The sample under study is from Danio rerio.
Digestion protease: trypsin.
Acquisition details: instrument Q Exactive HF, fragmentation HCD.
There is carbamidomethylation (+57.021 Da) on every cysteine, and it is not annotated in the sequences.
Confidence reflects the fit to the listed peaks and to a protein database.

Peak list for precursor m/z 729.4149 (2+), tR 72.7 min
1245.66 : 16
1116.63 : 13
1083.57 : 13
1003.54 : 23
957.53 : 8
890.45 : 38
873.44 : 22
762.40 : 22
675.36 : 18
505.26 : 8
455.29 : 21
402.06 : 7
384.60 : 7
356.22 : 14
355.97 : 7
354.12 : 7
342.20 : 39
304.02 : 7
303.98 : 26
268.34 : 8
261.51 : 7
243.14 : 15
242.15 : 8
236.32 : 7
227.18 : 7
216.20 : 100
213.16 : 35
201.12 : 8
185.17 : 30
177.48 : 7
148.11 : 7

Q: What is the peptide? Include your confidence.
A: {"VLELIQSGITEGAK": "99%"}

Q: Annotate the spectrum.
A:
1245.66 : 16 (y12)
1116.63 : 13 (y11)
1083.57 : 13 (?)
1003.54 : 23 (y10)
957.53 : 8 (?)
890.45 : 38 (y9)
873.44 : 22 (y9-NH3)
762.40 : 22 (y8)
675.36 : 18 (y7)
505.26 : 8 (y5)
455.29 : 21 (b4)
402.06 : 7 (?)
384.60 : 7 (?)
356.22 : 14 (internal-LEL)
355.97 : 7 (?)
354.12 : 7 (?)
342.20 : 39 (b3)
304.02 : 7 (?)
303.98 : 26 (?)
268.34 : 8 (?)
261.51 : 7 (?)
243.14 : 15 (?)
242.15 : 8 (internal-IQ)
236.32 : 7 (?)
227.18 : 7 (internal-LI)
216.20 : 100 (?)
213.16 : 35 (b2)
201.12 : 8 (y2-NH3)
185.17 : 30 (a2)
177.48 : 7 (?)
148.11 : 7 (?)

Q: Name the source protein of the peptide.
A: Retinal dehydrogenase 2 (aldh1a2, Q90XS8), residues 371 to 384.